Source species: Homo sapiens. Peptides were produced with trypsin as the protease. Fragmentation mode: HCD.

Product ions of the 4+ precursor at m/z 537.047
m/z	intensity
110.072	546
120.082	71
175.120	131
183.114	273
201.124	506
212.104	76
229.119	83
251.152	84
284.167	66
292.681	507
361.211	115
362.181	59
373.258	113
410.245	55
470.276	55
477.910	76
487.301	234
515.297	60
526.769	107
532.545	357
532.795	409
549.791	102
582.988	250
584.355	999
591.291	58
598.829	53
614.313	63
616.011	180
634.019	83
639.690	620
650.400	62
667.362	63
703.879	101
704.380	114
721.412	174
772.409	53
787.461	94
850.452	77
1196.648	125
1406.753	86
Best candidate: EVAVLRHLETFEHPNVVR [0.99]
PTMs: none
Monoisotopic mass: 2144.1491 Da
Share of listed intensity explained: 88%
Source protein: Cyclin-dependent kinase 6 (CDK6, Q00534)
Position in protein: 61-78
Peak labels: 584.355 y5, 639.690 y16+++, 110.072 imm H, 292.681 y5++, 201.124 a2, 532.795 prec-NH3++++, 532.545 prec-H2O++++, 582.988 y14+++, 487.301 y4, 616.011 y15+++, 721.412 y6, 175.120 y1, 361.211 y6++, 704.380 y6-NH3, 373.258 y3, 549.791 y9++, 703.879 b12-H2O++, 787.461 b7-H2O, 1406.753 b12-H2O, 251.152 int(HL), 229.119 b2, 850.452 y7, 212.104 int(PN), 120.082 imm F, 284.167 y5-NH3++, 614.313 y10++, 650.400 b6-H2O, 515.297 b9-H2O++, 410.245 int(PNVV), 470.276 y4-NH3, 772.409 b13-H2O++